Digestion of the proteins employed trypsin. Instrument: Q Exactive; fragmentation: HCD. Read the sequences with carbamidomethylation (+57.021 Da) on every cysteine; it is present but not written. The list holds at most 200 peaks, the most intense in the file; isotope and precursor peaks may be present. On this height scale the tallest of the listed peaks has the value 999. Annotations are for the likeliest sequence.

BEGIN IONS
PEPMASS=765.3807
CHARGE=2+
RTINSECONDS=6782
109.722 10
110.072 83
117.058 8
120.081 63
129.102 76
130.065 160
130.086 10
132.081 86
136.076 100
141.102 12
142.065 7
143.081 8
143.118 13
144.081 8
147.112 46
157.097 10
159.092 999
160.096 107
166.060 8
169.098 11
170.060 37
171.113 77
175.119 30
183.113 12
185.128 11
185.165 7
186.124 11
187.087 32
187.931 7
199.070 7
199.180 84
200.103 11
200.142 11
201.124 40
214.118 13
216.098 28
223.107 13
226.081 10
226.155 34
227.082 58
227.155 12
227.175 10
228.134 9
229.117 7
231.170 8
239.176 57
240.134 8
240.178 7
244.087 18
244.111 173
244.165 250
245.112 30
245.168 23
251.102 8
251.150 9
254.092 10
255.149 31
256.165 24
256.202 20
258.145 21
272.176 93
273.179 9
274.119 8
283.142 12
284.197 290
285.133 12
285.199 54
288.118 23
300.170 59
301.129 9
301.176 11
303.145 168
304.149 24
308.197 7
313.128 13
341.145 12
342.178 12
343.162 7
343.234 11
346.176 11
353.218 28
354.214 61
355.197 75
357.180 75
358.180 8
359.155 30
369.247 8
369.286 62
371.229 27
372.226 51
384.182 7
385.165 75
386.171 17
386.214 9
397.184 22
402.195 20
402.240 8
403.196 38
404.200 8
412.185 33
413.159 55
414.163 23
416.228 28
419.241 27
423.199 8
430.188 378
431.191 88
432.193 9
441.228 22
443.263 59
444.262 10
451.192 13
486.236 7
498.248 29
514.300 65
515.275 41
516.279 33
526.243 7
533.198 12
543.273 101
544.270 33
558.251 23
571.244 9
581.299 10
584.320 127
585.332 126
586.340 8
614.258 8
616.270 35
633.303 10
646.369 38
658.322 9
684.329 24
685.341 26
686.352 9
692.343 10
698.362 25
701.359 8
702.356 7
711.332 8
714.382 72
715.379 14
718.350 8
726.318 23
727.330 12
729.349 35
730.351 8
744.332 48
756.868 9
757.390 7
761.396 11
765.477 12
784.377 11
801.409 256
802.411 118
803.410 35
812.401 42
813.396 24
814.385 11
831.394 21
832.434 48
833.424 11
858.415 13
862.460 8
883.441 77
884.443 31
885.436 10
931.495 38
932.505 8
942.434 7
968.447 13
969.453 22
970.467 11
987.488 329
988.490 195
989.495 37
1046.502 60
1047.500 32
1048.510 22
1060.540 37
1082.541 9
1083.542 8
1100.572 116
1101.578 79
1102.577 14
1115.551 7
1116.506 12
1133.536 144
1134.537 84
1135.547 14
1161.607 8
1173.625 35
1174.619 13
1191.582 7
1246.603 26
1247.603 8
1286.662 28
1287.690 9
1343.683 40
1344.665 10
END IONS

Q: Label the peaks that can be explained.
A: 147.112 [y1], 244.165 [y2], 372.226 [y3], 443.263 [y4], 514.300 [y5], 585.332 [y6], 714.382 [y7], 801.409 [y8], 987.488 [y9], 1100.572 [y10], 1286.662 [y11], 1343.683 [y12], 244.111 [b2], 430.188 [b3], 543.273 [b4], 729.349 [b5], 129.102 [y1-H2O], 130.086 [y1-NH3], 226.155 [y2-H2O], 354.214 [y3-H2O], 355.197 [y3-NH3], 784.377 [y8-NH3], 412.185 [b3-H2O], 711.332 [b5-H2O], 402.195 [a3], 515.275 [a4], 701.359 [a5], 756.868 [precursor-NH3^2], 143.081 [internal-AA], 200.103 [internal-AQ], 214.118 [internal-AAA], 272.176 [internal-WL-CO], 274.119 [internal-WS], 288.118 [internal-SEA], 300.170 [internal-WL], 342.178 [internal-AAAQ], 343.162 [internal-EAAA], 359.155 [internal-SEAA], 159.092 [imm(W)], 160.096 [imm(W) iso1], 245.112 [b2 iso1], 245.168 [y2 iso1], 273.179 [internal-WL-CO iso1], 301.176 [internal-WL iso1], 431.191 [b3 iso1], 432.193 [b3 iso2], 444.262 [y4 iso1], 586.340 [y6 iso1], 730.351 [b5 iso1], 802.411 [y8 iso1], 803.410 [y8 iso2], 988.490 [y9 iso1], 989.495 [y9 iso2], 1101.578 [y10 iso1], 1102.577 [y10 iso2]

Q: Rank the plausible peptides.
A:
1) WGWLWSEAAAQPK | high

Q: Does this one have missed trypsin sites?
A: It has none.

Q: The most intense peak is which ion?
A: That's imm(W) at m/z 159.092, in other words the immonium ion of tryptophan.

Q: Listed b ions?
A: b2, b3, b4 and b5.

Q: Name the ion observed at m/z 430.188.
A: At m/z 430.188 the ion is b3, which denotes the first 3 residues (WGW), charge 1+.